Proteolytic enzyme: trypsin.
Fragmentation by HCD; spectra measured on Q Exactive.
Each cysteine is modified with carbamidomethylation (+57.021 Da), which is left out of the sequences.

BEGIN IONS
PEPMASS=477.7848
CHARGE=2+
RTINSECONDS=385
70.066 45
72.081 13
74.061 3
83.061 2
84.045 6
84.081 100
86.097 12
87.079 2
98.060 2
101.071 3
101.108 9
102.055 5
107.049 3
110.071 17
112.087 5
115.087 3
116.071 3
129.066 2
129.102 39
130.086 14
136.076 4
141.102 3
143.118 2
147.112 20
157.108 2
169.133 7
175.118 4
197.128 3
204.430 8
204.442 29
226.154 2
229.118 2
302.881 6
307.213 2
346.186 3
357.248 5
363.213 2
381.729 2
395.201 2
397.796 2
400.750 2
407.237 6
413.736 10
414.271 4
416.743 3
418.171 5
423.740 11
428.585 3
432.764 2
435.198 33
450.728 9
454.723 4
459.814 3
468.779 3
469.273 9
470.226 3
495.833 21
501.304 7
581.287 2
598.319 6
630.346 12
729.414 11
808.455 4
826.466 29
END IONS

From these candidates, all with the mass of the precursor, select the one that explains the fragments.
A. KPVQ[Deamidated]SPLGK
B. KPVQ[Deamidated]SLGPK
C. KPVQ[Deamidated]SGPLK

Select C (KPVQ[Deamidated]SGPLK).

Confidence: almost certain, 99%
Ions assigned: 70.066: immonium P; 72.081: immonium V; 84.081: immonium K-17; 86.097: immonium L/I; 101.108: a1; 129.102: y1-18; 130.086: y1-17; 147.112: y1; 226.154: b2; 307.213: b3-18; 357.248: y3; 413.736: y8^2; 414.271: y4; 468.779: prec-18^2; 469.273: prec-17^2; 470.226: internal PVQ[Deamidated]SG; 501.304: y5; 581.287: b6-17; 598.319: b6; 630.346: y6; 729.414: y7; 808.455: b8; 826.466: y8